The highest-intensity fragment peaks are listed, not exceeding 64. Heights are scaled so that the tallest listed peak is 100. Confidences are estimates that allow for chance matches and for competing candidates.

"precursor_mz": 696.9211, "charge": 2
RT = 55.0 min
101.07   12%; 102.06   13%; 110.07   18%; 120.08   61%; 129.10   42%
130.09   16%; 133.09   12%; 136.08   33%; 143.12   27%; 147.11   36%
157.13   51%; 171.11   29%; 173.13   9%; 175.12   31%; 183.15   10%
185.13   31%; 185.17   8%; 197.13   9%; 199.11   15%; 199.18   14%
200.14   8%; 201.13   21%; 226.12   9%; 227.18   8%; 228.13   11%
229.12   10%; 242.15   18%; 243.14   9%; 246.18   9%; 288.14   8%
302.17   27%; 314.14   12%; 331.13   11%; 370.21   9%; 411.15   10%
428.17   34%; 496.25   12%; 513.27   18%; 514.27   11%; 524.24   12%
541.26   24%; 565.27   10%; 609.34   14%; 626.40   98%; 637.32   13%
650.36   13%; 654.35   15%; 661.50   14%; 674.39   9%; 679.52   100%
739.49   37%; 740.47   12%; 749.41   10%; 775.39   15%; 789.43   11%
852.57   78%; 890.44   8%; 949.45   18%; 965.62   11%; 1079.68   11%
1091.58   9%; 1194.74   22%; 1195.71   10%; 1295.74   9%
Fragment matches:
mz,ion
175.12,y1
626.40,y5
739.49,y6
852.57,y7
1079.68,y9
1194.74,y10
199.11,b2
314.14,b3
428.17,b4
541.26,b5
654.35,b6
411.15,b4-NH3
524.24,b5-NH3
637.32,b6-NH3
171.11,a2
513.27,a5
101.07,Imm-Q
Best match: PTDNILIPQLIR [high]
Precursor mass error: +10.0 ppm | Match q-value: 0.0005 | Protein: Translocation protein SEC63 homolog (SEC63, Q9UGP8) | Measured neutral mass: 1391.828 Da | Order taken from the database: P1-T2, P8-I11

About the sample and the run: Biological source: Homo sapiens. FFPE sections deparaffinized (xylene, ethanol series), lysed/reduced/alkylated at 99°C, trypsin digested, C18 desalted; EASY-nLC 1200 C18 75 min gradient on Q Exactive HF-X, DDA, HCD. Digestion protease: trypsin. Peptide fragmentation: HCD.